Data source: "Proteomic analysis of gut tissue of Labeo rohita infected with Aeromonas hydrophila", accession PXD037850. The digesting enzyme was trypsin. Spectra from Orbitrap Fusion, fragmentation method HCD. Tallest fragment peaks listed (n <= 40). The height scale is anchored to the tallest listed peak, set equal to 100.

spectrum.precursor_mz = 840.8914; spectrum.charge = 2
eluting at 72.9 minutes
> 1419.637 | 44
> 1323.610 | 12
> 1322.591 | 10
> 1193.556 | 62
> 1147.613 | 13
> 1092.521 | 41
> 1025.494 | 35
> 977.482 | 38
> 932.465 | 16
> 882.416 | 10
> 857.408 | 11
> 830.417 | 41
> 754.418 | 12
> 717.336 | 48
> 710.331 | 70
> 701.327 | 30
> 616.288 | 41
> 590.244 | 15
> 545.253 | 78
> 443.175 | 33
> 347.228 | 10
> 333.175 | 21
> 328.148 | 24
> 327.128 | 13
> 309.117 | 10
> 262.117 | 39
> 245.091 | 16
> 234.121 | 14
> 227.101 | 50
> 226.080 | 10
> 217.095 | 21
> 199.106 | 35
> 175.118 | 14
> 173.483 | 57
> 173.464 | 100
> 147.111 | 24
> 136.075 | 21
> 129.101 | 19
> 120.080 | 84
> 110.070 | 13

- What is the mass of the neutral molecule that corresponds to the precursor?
  Result 1679.768 Da; calc: (m/z − 1.00728) × 2.

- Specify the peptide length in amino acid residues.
  15 residues.

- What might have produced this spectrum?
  {"FNPETDFLTAPN[Deamidated]GEK": 0.98}

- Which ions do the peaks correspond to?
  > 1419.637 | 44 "y13+"
> 1323.610 | 12 "none"
> 1322.591 | 10 "y12+"
> 1193.556 | 62 "y11+"
> 1147.613 | 13 "none"
> 1092.521 | 41 "y10+"
> 1025.494 | 35 "none"
> 977.482 | 38 "y9+"
> 932.465 | 16 "none"
> 882.416 | 10 "none"
> 857.408 | 11 "none"
> 830.417 | 41 "y8+"
> 754.418 | 12 "none"
> 717.336 | 48 "y7+"
> 710.331 | 70 "y13++"
> 701.327 | 30 "y13-H2O++"
> 616.288 | 41 "y6+"
> 590.244 | 15 "int. PETDF"
> 545.253 | 78 "y5+"
> 443.175 | 33 "int. PETD"
> 347.228 | 10 "none"
> 333.175 | 21 "y3+"
> 328.148 | 24 "int. PET"
> 327.128 | 13 "none"
> 309.117 | 10 "none"
> 262.117 | 39 "b2+"
> 245.091 | 16 "b2-NH3+"
> 234.121 | 14 "a2+"
> 227.101 | 50 "int. PE"
> 226.080 | 10 "none"
> 217.095 | 21 "none"
> 199.106 | 35 "int. PE-CO"
> 175.118 | 14 "none"
> 173.483 | 57 "none"
> 173.464 | 100 "none"
> 147.111 | 24 "y1+"
> 136.075 | 21 "none"
> 129.101 | 19 "y1-H2O+"
> 120.080 | 84 "imm. F"
> 110.070 | 13 "none"